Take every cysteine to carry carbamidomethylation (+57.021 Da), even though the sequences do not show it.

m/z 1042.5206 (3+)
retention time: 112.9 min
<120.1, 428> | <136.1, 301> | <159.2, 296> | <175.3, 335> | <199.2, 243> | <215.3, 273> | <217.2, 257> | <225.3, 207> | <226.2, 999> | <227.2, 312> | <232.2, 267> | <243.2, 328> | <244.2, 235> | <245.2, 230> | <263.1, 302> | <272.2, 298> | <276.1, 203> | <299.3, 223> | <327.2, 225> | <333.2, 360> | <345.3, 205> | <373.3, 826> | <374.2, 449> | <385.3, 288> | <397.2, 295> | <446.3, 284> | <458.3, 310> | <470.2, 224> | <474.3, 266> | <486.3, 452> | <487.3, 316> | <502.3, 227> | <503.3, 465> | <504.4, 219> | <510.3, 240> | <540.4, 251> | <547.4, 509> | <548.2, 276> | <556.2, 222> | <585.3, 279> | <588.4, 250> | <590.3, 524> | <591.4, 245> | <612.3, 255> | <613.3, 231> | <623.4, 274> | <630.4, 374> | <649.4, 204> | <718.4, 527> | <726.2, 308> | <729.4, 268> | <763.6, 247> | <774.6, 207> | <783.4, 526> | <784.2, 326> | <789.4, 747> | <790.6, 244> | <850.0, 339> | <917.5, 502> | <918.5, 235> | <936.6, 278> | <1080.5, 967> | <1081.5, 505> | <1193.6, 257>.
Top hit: ELGSNEPFQ[Deamidated]LLETTPQFIYQAQSGLTGR (0.55); else ELGSNEPFQLLETTPQFIYQAQSGLTGR as its M+1 isotope (0.20); else ELGSN[Deamidated]EPFQLLETTPQFIYQAQSGLTGR (0.05)
Precursor neutral mass: 3124.540 Da
Peaks accounted for, taking the likeliest candidate:
175.3,y1
232.2,y2
333.2,y3
446.3,y4
503.3,y5
590.3,y6
718.4,y7
789.4,y8
917.5,y9
1080.5,y10
1193.6,y11
783.4,y14++
243.2,b2
502.3,b9++
774.6,y14-H2O++
612.3,b6-H2O
272.2,a3
120.1,imm(F)
136.1,imm(Y)
591.4,y6 isotope
790.6,y8 isotope
918.5,y9 isotope
1081.5,y10 isotope

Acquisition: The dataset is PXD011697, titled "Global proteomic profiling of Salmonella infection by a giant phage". Sample from Salmonella phage SPN3US. The sample: material: cells; medium: M9CA medium with glucose. The digestion used trypsin. Analysis was carried out on Orbitrap Fusion Lumos. Expect fragment mass errors of up to 0.5 m/z.